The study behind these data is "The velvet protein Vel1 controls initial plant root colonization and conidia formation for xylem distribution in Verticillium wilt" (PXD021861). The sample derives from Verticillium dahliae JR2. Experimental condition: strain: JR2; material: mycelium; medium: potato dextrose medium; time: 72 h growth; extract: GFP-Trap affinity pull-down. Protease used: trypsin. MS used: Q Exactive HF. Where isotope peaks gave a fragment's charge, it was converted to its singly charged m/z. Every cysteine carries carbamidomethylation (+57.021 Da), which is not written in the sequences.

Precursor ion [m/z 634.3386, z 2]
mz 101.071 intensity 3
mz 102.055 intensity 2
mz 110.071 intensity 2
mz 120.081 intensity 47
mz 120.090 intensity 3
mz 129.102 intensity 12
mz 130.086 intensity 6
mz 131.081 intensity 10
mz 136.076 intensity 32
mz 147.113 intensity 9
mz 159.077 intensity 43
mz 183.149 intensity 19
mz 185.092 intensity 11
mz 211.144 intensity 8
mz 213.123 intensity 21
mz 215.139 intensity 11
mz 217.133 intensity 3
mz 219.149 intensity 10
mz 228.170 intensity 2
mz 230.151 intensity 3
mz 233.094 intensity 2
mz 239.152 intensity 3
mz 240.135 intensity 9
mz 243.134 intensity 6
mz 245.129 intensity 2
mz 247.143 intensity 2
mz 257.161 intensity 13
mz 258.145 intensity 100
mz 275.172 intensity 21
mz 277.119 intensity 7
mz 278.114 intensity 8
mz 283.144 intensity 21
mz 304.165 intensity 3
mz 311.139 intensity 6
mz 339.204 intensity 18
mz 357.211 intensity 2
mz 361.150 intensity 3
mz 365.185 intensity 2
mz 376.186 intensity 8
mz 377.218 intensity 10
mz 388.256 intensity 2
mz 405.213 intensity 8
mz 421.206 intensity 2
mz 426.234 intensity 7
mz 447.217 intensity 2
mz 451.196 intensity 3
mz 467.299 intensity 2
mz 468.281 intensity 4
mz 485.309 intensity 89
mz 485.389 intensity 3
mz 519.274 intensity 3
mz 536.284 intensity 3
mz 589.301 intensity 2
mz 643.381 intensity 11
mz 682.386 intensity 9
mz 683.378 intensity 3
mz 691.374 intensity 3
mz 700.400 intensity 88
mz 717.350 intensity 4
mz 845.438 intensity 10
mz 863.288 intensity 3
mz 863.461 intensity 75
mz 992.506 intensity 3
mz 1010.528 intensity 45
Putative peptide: TGVFYGGTPIQK (almost certain, 99%)
Elemental formula: C59H90N14O17 | Mass error: +1.4 ppm | Matched intensity: 84% | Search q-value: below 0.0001 | Precursor neutral mass: 1266.663 Da | Order not fixed by the main ion series: T1-G2, G7-T8
Peak annotations:
y1	147.113
y2	275.172
y3	388.256
y4	485.309
y6	643.381
y7	700.400
y8	863.461
y9	1010.528
b2	159.077
b3	258.145
b4	405.213
y1-H2O	129.102
y1-NH3	130.086
y2-H2O	257.161
y4-H2O	467.299
y4-NH3	468.281
y7-H2O	682.386
y7-NH3	683.378
b3-H2O	240.135
a2	131.081
a3	230.151
a4	377.218
internal PI-CO	183.149
internal PI	211.144
internal VF-CO	219.149
internal VF	247.143
internal YGG	278.114
internal FY-CO	283.144
internal GVF	304.165
internal FY	311.139
internal PIQ	339.204
imm Q	101.071
imm F	120.081
imm Y	136.076